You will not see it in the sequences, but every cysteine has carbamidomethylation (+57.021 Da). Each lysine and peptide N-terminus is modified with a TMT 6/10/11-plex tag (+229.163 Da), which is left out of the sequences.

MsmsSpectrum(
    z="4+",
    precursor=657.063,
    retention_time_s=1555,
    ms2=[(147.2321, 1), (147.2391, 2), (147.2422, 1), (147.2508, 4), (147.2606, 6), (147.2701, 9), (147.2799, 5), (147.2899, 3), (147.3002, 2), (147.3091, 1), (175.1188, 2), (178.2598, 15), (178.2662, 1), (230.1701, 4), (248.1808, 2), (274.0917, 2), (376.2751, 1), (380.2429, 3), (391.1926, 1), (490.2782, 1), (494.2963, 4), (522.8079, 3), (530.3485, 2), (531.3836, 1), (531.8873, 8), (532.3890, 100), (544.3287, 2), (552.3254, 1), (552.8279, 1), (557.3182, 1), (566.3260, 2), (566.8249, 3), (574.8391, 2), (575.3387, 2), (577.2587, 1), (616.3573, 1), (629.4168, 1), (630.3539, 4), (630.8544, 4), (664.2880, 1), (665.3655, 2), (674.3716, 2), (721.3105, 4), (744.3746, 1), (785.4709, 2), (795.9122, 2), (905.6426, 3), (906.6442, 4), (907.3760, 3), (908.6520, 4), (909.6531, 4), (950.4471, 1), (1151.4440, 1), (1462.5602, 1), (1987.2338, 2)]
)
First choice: KGDVEGSQSQDEGEGSGESER (prob. 0.90)
Chemical formula: C98[13C]8H171N29[15N]2O46 | Theoretical neutral mass: 2624.2204 Da | Matched intensity: 17% | Cleavages seen: 12 of 20 | Precursor neutral mass: 2624.223 Da | Order taken from the database: K1-D3, V4-E5, S9-Q10, D11-E12, G13-E14, G17-E18, S19-E20
Peak labels: 175.1188 -> y1; 230.1701 -> whole tag; 380.2429 -> b3++; 391.1926 -> y3; 494.2963 -> b5++; 522.8079 -> b6++; 557.3182 -> b7-H2O++; 566.3260 -> b7++; 566.8249 -> b7++ M+1; 577.2587 -> y5; 630.3539 -> b8++; 630.8544 -> b8++ M+1; 664.2880 -> y6; 721.3105 -> y7; 907.3760 -> y9; 1151.4440 -> y11

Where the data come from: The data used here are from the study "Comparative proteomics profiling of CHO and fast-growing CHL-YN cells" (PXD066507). Sample: Cricetulus griseus. Recorded for this sample: tmt channels: CHO-K1-IgG cells, CHL-YN-IgG cells, lung tissue (triplicates); fraction: 23. Proteins were proteolysed with trypsin. Spectra from Orbitrap Fusion Lumos, fragmentation method HCD.